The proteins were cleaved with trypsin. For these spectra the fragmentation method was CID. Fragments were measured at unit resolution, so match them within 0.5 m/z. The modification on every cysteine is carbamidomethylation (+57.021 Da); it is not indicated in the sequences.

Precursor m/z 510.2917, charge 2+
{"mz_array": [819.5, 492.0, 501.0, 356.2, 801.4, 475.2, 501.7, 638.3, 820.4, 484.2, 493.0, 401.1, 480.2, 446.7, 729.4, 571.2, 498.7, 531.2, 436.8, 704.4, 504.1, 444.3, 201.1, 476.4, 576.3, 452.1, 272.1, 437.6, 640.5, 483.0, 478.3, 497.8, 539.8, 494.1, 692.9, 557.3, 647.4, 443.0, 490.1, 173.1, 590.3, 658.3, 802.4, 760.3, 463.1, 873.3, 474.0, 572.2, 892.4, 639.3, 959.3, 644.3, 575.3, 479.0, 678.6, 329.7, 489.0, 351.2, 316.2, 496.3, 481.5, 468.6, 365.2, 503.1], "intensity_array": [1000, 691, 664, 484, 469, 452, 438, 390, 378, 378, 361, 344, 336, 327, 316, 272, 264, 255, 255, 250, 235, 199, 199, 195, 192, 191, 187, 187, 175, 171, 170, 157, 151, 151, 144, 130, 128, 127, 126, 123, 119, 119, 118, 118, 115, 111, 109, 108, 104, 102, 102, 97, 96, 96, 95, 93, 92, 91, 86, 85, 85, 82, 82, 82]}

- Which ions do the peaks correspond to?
  173.1 = a2, 201.1 = b2, 316.2 = b3, 356.2 = y3-NH3, 444.3 = y4, 463.1 = b4, 475.2 = y8++, 501.0 = p-H2O++, 557.3 = y5, 576.3 = b5, 647.4 = b6, 704.4 = y6, 760.3 = b7, 819.5 = y7, 820.4 = y7 M+1

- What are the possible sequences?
  1. AEDFLALLK	99%

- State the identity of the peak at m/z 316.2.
  That peak, m/z 316.2, is b3: the first 3 residues (AED), charge 1+.

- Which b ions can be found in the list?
  b2, b3, b4, b5, b6 and b7.

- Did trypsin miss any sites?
  None were missed.

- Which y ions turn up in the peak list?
  y4, y5, y6, y7 and y8.